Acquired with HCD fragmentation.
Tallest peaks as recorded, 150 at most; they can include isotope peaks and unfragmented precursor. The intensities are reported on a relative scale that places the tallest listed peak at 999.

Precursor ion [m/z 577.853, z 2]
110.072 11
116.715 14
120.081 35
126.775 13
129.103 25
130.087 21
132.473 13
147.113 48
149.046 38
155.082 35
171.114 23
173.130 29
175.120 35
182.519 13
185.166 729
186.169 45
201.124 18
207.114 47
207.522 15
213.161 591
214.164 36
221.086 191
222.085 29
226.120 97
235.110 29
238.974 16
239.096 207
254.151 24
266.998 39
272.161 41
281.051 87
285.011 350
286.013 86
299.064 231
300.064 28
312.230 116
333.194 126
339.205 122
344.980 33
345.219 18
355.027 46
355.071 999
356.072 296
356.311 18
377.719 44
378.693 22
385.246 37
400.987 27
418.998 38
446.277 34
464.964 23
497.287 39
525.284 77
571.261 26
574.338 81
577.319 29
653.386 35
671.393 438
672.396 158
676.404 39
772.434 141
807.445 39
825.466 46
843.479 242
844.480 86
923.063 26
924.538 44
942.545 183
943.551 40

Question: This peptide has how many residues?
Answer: Residue count: 11.

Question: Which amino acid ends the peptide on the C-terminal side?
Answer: Lysine [K].

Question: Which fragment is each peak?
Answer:
* 129.103 = y(1)-H2O
* 130.087 = y(1)-NH3
* 147.113 = y(1)
* 155.082 = internal PG
* 171.114 = internal VA
* 185.166 = a(2)
* 186.169 = a(2) isotope
* 213.161 = b(2)
* 214.164 = b(2) isotope
* 226.120 = internal PGA
* 254.151 = internal VAT-H2O
* 272.161 = internal VAT
* 312.230 = b(3)
* 333.194 = y(2)
* 339.205 = internal PGAL
* 377.719 = y(7)-H2O(2+)
* 385.246 = internal LVAT
* 446.277 = y(3)
* 525.284 = internal PGALW
* 574.338 = y(5)
* 671.393 = y(6)
* 672.396 = y(6) isotope
* 772.434 = y(7)
* 825.466 = y(8)-H2O
* 843.479 = y(8)
* 844.480 = y(8) isotope
* 924.538 = y(9)-H2O
* 942.545 = y(9)
* 943.551 = y(9) isotope

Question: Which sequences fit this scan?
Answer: VLVATPGALWK
ID confidence: 0.99

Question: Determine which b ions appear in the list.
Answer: b2 and b3.

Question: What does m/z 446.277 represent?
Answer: Ion: y(3). m/z: 446.277. Corresponds to the last 3 residues (LWK), charge 1+.